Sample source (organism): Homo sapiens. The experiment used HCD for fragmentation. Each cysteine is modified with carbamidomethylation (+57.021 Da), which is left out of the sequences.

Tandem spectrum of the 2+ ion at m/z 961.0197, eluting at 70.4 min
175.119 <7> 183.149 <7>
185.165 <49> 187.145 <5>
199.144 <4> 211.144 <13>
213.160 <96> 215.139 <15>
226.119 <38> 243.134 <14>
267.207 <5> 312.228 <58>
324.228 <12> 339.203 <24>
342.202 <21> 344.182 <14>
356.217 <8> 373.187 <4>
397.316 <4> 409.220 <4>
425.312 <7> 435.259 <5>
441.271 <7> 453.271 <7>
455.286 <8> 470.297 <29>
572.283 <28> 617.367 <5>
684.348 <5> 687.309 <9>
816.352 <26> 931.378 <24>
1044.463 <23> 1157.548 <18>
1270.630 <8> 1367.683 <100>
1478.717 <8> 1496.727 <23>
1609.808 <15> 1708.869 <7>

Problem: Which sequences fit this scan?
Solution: LVVIEPLLIDEDYYAR
Match confidence: 0.99

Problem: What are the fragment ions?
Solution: 175.12 [y1], 183.15 [int(PL-CO)], 185.17 [a2], 199.14 [int(VV)], 211.14 [int(PL)], 213.16 [b2], 215.14 [int(IE-CO)], 243.13 [int(IE)], 312.23 [b3], 324.23 [int(PLL)], 342.20 [int(VIE)], 397.32 [a4], 409.22 [y3], 425.31 [b4], 441.27 [int(VVIE)], 453.27 [int(IEPL)], 455.29 [int(LLID)], 572.28 [y4], 684.35 [y11++], 687.31 [y5], 816.35 [y6], 931.38 [y7], 1044.46 [y8], 1157.55 [y9], 1270.63 [y10], 1367.68 [y11], 1478.72 [y12-H2O], 1496.73 [y12], 1609.81 [y13], 1708.87 [y14]